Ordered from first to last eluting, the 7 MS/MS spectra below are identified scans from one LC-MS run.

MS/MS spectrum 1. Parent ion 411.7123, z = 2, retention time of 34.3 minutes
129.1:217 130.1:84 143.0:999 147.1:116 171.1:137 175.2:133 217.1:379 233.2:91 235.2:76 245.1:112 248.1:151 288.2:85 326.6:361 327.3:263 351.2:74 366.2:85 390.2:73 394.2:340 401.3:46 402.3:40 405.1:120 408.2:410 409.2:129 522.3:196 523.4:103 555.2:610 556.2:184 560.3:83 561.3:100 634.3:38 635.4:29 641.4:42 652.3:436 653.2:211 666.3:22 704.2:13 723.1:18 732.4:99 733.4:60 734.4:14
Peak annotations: y1-H2O 129.1, a2 143.0, y1 147.1, b2 171.1, y2 248.1, y6^2 326.6, y3 351.2, y4-H2O 390.2, y4 408.2, y4+i 409.2, y5 555.2, y5+i 556.2, y6-H2O 634.3, y6 652.3, y6+i 653.2
Rank 1: GLPFGCTK
Chance of being right: 0.90
Precursor neutral mass: 821.410 Da

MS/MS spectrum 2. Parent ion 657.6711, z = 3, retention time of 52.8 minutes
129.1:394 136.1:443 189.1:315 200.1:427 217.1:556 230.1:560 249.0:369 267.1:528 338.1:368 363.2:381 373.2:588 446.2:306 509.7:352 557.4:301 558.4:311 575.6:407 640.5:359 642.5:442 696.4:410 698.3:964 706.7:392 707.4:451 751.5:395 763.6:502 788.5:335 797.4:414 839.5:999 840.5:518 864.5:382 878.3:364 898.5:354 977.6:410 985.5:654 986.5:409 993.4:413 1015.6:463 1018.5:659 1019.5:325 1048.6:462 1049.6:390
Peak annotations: a2 189.1, b2 217.1, b4 446.2, y10^2 557.4, y12^2 642.5, y6 698.3, y14^2 763.6, y7 797.4, y16^2 878.3, y8 898.5, y9 985.5
Rank 1: LCTQLEGLQSTVTGHVER
Chance of being right: 0.90
Precursor neutral mass: 1969.991 Da

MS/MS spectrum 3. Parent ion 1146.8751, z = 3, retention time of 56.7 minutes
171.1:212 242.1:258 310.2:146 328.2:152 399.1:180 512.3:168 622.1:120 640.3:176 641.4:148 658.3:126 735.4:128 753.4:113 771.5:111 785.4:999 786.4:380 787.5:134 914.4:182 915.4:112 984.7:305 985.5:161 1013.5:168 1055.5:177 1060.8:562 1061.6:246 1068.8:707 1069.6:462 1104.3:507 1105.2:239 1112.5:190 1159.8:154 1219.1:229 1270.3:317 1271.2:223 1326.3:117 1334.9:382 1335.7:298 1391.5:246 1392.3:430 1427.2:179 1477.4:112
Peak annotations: b2-H2O 171.1, b3-H2O 242.1, b7-H2O 640.3, b7 658.3, b8-H2O 753.4, b8 771.5, y7 785.4, y7+i 786.4, y8 914.4, y8+i 915.4, y18^2 984.7, y9 1013.5, y30^3 1060.8, y20^2 1068.8, y21^2 1104.3, y10 1112.5, y23^2 1219.1, y24^2 1270.3, y25^2 1334.9, y26^2 1391.5, y28^2 1477.4
Rank 1: STAPETAIECTQAPAPASEDEKVVVEPPEGEEK
Chance of being right: 0.90
Precursor neutral mass: 3437.603 Da

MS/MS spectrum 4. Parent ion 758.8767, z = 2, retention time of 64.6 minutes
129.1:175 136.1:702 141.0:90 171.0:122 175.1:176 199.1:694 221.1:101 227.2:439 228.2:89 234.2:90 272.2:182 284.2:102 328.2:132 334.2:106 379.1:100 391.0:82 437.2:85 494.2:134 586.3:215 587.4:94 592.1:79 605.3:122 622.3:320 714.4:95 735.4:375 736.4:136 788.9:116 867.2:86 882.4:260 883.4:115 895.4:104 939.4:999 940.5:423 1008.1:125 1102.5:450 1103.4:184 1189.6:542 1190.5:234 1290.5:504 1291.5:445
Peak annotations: imm Y 136.1, y1 175.1, a2 199.1, b2 227.2, b3 328.2, y3 391.0, y4 494.2, y10-H2O^2 586.3, y5-NH3 605.3, y5 622.3, y6 735.4, y6+i 736.4, y7 882.4, y7+i 883.4, b8 895.4, y8 939.4, y8+i 940.5, y9 1102.5, y9+i 1103.4, y10 1189.6, y10+i 1190.5, y11 1290.5, y11+i 1291.5
Rank 1: LLTSYGFIQCSER
Chance of being right: 0.90
Precursor neutral mass: 1515.739 Da

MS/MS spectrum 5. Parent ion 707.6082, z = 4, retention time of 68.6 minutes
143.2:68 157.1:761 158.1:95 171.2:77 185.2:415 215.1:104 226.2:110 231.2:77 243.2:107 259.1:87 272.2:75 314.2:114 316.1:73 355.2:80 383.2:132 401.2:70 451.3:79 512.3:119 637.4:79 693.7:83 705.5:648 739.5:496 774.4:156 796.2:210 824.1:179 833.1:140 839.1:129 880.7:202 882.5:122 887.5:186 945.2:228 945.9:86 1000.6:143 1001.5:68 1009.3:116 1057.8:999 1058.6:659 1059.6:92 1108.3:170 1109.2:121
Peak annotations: y1-H2O or a2 157.1, b2 185.2, y3^2 226.2, b3 314.2, y3 451.3, y5 637.4, y17^3 705.5, y18^3 739.5, y6 774.4, y13^2 824.1, y21^3 839.1, y14^2 880.7, y7 887.5, y15^2 945.2, y8 1000.6, y8+i 1001.5, y16^2 1009.3, y17^2 1057.8, y18^2 1108.3
Rank 1: ALEEGLTPQEICDKYHIIHADIYR
Chance of being right: 0.90
Precursor neutral mass: 2826.404 Da

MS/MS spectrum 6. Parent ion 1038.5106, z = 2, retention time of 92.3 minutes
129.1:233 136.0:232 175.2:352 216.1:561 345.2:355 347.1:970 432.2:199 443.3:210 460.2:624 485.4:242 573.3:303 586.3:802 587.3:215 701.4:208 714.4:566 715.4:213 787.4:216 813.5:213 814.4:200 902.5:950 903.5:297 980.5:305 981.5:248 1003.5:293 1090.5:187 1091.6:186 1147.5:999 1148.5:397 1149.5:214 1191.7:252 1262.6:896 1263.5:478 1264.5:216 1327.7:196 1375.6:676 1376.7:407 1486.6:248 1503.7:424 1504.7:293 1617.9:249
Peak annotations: y1 175.2, b2 216.1, y3 345.2, b3 347.1, a4 432.2, b4-NH3 or y4-NH3 443.3, y4 or b4 460.2, b5 573.3, b6 701.4, y7-H2O 787.4, b7 814.4, y8 902.5, y8+i 903.5, y9 1003.5, y10 1090.5, y11 1147.5, y11+i 1148.5, y12 1262.6, y12+i 1263.5, y13 1375.6, y13+i 1376.7, y14-NH3 1486.6, y14 1503.7, y14+i 1504.7
Rank 1: TNMLLQLDGSTPICEDIGR
Chance of being right: 0.90
Precursor neutral mass: 2075.007 Da

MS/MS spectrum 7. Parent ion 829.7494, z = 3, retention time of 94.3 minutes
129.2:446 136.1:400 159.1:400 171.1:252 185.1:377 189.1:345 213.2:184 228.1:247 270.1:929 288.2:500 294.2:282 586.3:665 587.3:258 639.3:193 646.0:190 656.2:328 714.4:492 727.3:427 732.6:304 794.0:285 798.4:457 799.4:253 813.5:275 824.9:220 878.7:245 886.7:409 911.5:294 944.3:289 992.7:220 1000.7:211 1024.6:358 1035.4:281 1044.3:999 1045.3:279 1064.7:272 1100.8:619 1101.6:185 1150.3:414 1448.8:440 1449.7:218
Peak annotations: y1-H2O 129.2, imm W 159.1, b2-H2O 171.1, b2 189.1, b3-H2O 270.1, b3 288.2, y2 294.2, y6-NH3 639.3, y6 656.2, y7 727.3, b13^2 732.6, y8 798.4, y8+i 799.4, y16^2 886.7, y9 911.5, y17^2 944.3, y18^2 1000.7, y10 1024.6, y19-H2O^2 or y19-NH3^2 1035.4, y19^2 1044.3, y20^2 1100.8, y21^2 1150.3, y14 1448.8, y14+i 1449.7
Rank 1: STVLSLDWHPNNVLLAAGSCDFK
Chance of being right: 0.90
Precursor neutral mass: 2486.226 Da

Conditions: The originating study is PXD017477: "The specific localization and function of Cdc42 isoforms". Biological source: Homo sapiens. Sample conditions: strain: HEK; material: cell lysate; extract: GFP-Trap immunoprecipitation, on-bead trypsin/LysC digest; time: 2 days after transfection. Protease: trypsin. The peptide ions were fragmented by HCD; the mass spectrometer was Orbitrap Fusion. Fragment m/z values are accurate only to about 0.5.